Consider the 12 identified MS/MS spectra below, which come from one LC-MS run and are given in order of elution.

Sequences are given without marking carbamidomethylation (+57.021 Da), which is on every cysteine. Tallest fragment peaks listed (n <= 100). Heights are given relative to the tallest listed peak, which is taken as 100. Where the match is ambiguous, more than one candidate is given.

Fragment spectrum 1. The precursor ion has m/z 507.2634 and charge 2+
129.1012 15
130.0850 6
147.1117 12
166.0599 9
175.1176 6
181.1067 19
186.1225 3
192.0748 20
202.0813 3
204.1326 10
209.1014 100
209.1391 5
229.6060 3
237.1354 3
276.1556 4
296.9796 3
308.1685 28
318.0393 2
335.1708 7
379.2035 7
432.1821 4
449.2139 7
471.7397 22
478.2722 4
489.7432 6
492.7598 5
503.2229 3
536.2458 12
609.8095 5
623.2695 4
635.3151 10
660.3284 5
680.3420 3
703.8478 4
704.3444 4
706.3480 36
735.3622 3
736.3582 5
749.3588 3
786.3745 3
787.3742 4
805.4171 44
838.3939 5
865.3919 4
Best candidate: AHVAVSNMGK (confidence 99%)
Elemental formula: C42H72N14O13S
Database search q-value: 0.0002
Neutral mass: 1012.512 Da
Fragment annotation: 209.1014 b2; 805.4171 y8; 706.3480 y7; 308.1685 b3; 471.7397 y9(2+); 181.1067 a2; 129.1012 y1-H2O; 536.2458 y5; 147.1117 y1; 204.1326 y2; 635.3151 y6; 449.2139 y4; 335.1708 y3; 379.2035 b4; 130.0850 y1-NH3; 478.2722 b5; 432.1821 y4-NH3; 202.0813 internal-SN; 186.1225 y2-H2O

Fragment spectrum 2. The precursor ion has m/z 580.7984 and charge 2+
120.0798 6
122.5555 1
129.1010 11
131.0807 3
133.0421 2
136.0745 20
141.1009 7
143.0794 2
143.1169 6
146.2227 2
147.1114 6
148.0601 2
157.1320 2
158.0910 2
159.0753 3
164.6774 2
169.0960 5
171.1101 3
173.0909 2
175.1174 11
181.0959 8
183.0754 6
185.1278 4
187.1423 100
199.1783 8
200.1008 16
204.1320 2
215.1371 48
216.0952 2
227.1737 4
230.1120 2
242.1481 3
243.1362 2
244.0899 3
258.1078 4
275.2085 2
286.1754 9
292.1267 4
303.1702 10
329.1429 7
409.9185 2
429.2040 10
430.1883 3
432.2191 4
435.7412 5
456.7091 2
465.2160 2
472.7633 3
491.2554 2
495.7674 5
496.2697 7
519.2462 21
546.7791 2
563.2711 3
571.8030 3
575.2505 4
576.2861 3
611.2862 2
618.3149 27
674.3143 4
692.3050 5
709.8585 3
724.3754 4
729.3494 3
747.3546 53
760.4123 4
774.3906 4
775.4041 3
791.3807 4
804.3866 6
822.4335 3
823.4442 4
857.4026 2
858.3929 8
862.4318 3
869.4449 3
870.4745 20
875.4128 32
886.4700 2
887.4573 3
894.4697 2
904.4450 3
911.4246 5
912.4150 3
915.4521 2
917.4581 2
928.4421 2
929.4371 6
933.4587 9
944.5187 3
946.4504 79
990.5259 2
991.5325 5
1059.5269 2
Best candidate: TLAQEVSEQR (confidence 99%)
Elemental formula: C47H81N15O19
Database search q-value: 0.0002
Neutral mass: 1159.582 Da
Fragment annotation: 187.1423 a2; 946.4504 y8; 747.3546 y6; 215.1371 b2; 875.4128 y7; 618.3149 y5; 519.2462 y4; 200.1008 internal-AQ; 175.1174 y1; 429.2040 y7-H2O(2+); 303.1702 y2; 286.1754 b3; 858.3929 y7-NH3; 329.1429 internal-AQE; 432.2191 y3; 258.1078 internal-QE; 185.1278 internal-LA; 729.3494 y6-H2O; 157.1320 internal-LA-CO; 928.4421 y8-H2O; 158.0910 y1-NH3; 1059.5269 y9; 857.4026 y7-H2O; 230.1120 internal-QE-CO; 465.2160 y8-NH3(2+)

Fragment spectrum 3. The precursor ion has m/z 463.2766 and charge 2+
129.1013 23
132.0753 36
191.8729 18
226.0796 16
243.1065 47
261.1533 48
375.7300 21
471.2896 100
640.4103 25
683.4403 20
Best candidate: NQLVPINK (confidence 90%)
Elemental formula: C41H72N12O12
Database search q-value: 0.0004
Neutral mass: 924.539 Da
Fragment annotation: 471.2896 y4; 261.1533 y2; 243.1065 b2; 129.1013 y1-H2O; 683.4403 y6; 226.0796 b2-NH3

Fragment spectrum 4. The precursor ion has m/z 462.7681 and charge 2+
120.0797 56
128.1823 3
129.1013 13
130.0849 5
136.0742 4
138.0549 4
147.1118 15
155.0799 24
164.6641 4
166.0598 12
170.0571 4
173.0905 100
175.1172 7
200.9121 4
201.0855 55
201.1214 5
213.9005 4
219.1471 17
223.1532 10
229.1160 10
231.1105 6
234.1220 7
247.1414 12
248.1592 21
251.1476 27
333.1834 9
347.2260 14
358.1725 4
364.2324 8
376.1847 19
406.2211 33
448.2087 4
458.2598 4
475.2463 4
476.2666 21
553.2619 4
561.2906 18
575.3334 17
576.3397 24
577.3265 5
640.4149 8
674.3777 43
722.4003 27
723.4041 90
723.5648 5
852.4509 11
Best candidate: IHLLDASR (confidence 99%)
Elemental formula: C40H69N13O12
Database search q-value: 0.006
Neutral mass: 923.522 Da
Fragment annotation: 674.3777 y6; 406.2211 y7(2+); 251.1476 b2; 561.2906 y5; 223.1532 a2; 333.1834 y3; 364.2324 b3; 175.1172 y1; 448.2087 y4

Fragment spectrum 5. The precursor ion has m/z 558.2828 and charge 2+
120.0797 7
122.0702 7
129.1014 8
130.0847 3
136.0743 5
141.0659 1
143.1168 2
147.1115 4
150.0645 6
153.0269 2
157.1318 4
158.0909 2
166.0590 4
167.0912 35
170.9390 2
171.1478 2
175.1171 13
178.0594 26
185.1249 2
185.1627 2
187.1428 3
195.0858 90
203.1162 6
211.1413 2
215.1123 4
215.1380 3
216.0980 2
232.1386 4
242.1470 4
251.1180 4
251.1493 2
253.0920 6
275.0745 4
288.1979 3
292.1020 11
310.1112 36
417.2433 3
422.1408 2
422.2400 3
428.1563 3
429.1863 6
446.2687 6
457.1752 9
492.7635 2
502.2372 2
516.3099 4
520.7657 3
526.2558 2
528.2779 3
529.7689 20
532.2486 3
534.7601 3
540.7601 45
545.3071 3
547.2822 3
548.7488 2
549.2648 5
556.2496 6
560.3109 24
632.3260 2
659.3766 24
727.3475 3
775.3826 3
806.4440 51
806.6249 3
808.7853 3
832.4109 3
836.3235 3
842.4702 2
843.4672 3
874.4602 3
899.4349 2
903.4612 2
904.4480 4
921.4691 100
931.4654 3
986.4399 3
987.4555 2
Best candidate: GHDFVNTIGR (confidence 99%)
Elemental formula: C48H74N16O15
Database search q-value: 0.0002
Neutral mass: 1114.551 Da
Fragment annotation: 921.4691 y8; 195.0858 b2; 806.4440 y7; 310.1112 b3; 167.0912 a2; 659.3766 y6; 560.3109 y5; 529.7689 y9(2+); 175.1171 y1; 292.1020 b3-H2O; 457.1752 b4; 120.0797 immonium F; 253.0920 internal-HD; 446.2687 y4; 556.2496 b5; 429.1863 a4; 215.1123 y2-NH3; 232.1386 y2; 904.4480 y8-NH3; 520.7657 y9-H2O(2+); 215.1380 internal-TI; 187.1428 internal-TI-CO; 903.4612 y8-H2O; 216.0980 internal-NT; 158.0909 y1-NH3

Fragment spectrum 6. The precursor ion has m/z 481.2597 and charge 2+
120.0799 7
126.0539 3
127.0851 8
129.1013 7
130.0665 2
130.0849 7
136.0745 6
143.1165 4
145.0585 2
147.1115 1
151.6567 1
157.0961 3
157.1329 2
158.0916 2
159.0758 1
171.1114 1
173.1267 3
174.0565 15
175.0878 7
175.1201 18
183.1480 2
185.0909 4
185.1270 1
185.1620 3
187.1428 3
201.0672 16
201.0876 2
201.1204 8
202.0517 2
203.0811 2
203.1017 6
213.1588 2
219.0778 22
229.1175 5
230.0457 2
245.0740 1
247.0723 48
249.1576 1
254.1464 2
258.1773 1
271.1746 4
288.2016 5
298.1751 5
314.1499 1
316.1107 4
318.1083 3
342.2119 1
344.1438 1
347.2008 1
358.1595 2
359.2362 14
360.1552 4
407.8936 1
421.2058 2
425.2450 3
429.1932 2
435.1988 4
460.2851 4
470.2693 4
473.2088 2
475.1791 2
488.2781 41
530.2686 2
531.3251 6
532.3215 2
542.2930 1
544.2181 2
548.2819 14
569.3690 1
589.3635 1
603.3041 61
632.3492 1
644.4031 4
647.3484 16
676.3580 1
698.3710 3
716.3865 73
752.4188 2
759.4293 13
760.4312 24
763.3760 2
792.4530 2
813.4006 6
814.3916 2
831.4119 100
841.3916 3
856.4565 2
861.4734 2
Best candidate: AMDLALTAR (confidence 90%)
Elemental formula: C40H72N12O13S
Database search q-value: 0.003
Neutral mass: 960.505 Da
Fragment annotation: 175.1201 y1; 759.4293 y7; 175.0878 a2; 531.3251 y5; 460.2851 y4; 644.4031 y6; 318.1083 b3; 158.0916 y1-NH3; 203.0811 b2; 347.2008 y3

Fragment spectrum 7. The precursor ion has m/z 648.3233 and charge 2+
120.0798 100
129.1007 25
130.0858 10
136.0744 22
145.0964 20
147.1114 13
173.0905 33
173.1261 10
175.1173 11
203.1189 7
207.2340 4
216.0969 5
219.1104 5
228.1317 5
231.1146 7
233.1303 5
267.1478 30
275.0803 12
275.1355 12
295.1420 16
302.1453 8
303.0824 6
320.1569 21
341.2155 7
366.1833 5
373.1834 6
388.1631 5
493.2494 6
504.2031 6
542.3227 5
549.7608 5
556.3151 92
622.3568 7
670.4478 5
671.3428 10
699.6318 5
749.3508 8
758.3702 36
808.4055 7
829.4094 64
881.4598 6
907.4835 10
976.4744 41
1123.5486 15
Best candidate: TAFFASDPNLGR (confidence 99%)
Elemental formula: C58H86N16O18
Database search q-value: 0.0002
Neutral mass: 1294.632 Da
Fragment annotation: 120.0798 immonium F; 556.3151 y5; 829.4094 y8; 976.4744 y9; 758.3702 y7; 173.0905 b2; 267.1478 internal-FF-CO; 320.1569 b3; 145.0964 a2; 295.1420 internal-FF; 1123.5486 y10; 175.1173 y1; 671.3428 y6; 302.1453 b3-H2O; 228.1317 internal-NL; 219.1104 internal-AF

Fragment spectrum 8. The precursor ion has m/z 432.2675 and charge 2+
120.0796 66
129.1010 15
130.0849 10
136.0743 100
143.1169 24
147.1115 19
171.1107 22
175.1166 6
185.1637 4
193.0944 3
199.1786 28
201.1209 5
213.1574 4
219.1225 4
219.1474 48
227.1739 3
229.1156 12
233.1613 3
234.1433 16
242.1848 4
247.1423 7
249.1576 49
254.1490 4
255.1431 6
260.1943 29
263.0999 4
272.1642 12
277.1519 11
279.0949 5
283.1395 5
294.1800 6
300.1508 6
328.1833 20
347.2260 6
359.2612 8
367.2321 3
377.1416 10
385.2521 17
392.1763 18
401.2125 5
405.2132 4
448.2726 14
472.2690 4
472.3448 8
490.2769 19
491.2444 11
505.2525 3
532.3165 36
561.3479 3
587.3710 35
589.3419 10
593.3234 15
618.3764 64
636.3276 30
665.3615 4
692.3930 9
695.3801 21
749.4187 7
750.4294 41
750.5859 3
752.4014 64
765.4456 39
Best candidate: LYDLVLK (confidence 99%)
Elemental formula: C42H70N8O11
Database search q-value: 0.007
Neutral mass: 862.520 Da
Fragment annotation: 136.0743 immonium Y; 249.1576 a2; 750.4294 y6; 587.3710 y5; 260.1943 y2; 328.1833 internal-DLV; 147.1115 y1; 392.1763 b3; 129.1010 y1-H2O; 491.2444 internal-YDLV; 277.1519 b2; 130.0849 y1-NH3; 359.2612 y3; 472.3448 y4; 242.1848 y2-H2O

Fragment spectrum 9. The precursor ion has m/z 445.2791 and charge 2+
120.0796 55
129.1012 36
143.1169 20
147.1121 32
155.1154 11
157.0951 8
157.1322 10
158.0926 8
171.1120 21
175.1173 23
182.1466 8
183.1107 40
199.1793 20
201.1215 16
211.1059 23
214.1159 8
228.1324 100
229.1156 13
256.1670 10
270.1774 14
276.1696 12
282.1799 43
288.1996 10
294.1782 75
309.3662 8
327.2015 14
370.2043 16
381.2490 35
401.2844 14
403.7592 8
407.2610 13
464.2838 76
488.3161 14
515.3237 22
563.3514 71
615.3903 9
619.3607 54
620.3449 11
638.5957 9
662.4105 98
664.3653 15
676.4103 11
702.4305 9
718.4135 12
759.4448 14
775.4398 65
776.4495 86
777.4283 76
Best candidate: LNVVGIFK (confidence 99%)
Elemental formula: C43H72N10O10
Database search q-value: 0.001
Neutral mass: 888.544 Da
Fragment annotation: 228.1324 b2; 662.4105 y6; 464.2838 y4; 294.1782 y2; 563.3514 y5; 120.0796 immonium F; 282.1799 y5(2+); 129.1012 y1-H2O; 147.1121 y1; 211.1059 b2-NH3; 171.1120 internal-GI; 143.1169 internal-GI-CO; 370.2043 internal-NVVG; 759.4448 y7-NH3; 327.2015 b3; 270.1774 internal-VGI; 407.2610 y3; 276.1696 y2-H2O; 214.1159 internal-NV; 157.0951 internal-VG

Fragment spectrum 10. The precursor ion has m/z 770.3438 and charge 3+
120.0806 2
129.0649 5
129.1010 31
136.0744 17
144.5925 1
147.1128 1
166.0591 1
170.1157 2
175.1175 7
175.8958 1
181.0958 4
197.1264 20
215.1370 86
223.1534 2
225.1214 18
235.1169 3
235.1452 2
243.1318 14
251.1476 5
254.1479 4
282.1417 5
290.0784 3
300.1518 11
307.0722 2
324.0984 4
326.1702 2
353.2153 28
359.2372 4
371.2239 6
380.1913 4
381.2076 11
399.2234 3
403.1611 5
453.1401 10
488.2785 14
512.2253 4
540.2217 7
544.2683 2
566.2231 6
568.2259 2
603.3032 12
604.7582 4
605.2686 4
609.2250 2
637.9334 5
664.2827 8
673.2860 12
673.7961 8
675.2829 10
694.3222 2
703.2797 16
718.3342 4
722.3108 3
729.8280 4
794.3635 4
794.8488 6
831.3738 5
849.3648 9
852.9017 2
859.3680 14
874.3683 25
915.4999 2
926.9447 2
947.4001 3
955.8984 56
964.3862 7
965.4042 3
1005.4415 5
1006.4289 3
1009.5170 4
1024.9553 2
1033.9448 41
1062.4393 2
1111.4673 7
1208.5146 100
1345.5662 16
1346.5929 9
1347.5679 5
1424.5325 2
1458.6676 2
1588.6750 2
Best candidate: EIGVYCELHPFDMDDEAIR (confidence 99%)
Elemental formula: C100H149N25O34S2
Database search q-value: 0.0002
Neutral mass: 2308.010 Da
Fragment annotation: 1208.5146 y10; 215.1370 a2; 955.8984 y15(2+); 1033.9448 y17(2+); 874.3683 y14(2+); 225.1214 b2-H2O; 136.0744 immonium Y; 1345.5662 y11; 243.1318 b2; 488.2785 y4; 673.2860 y11(2+); 603.3032 y5; 300.1518 b3; 381.2076 b4-H2O; 453.1401 internal-YCE; 849.3648 y7; 664.2827 y11-H2O(2+); 964.3862 y8; 540.2217 internal-CELH; 175.1175 y1; 1111.4673 y9; 371.2239 a4; 566.2231 internal-YCEL; 282.1417 b3-H2O; 251.1476 internal-LH; 831.3738 y7-H2O; 1005.4415 y16(2+); 403.1611 internal-CEL; 794.3635 y13(2+); 718.3342 y6; 324.0984 internal-YC; 359.2372 y3; 604.7582 y10(2+); 380.1913 internal-ELH; 729.8280 y12(2+); 290.0784 internal-CE; 722.3108 b6; 947.4001 y15-NH3(2+); 399.2234 b4; 235.1169 internal-HP; 544.2683 b5-H2O; 1458.6676 y12; 120.0806 immonium F; 1024.9553 y17-H2O(2+); 223.1534 internal-LH-CO

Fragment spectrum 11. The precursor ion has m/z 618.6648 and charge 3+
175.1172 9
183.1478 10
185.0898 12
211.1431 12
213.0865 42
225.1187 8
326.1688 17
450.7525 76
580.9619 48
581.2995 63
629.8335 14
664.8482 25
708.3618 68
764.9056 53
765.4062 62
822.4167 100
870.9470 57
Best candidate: LPDLSAIEDMREPIVR (confidence 90%)
Elemental formula: C80H136N22O26S
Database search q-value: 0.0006
Neutral mass: 1852.973 Da
Fragment annotation: 822.4167 y14(2+); 450.7525 y7(2+); 708.3618 y12(2+); 581.2995 y15(3+) isotope; 765.4062 y13(2+) isotope; 870.9470 y15(2+); 764.9056 y13(2+); 580.9619 y15(3+); 213.0865 internal-PD; 664.8482 y11(2+); 326.1688 b3; 185.0898 internal-PD-CO; 211.1431 b2; 183.1478 a2; 175.1172 y1

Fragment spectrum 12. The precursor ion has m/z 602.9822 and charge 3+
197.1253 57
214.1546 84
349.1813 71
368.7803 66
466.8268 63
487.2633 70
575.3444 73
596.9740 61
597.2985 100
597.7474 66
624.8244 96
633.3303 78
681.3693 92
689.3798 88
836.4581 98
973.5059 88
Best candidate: QIGM[Oxidation]IFQHFNLLSSR (confidence 90%)
Elemental formula: C81H127N23O22S
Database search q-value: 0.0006
Neutral mass: 1805.925 Da
Fragment annotation: 597.2985 prec-NH3(3+); 836.4581 y7; 624.8244 y10(2+); 681.3693 y11(2+); 973.5059 y8; 689.3798 y6; 214.1546 a2; 575.3444 y5; 349.1813 y3; 487.2633 y8(2+); 596.9740 prec-H2O(3+)

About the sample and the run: Protease: trypsin. Acquired on Orbitrap Exploris 480 with HCD.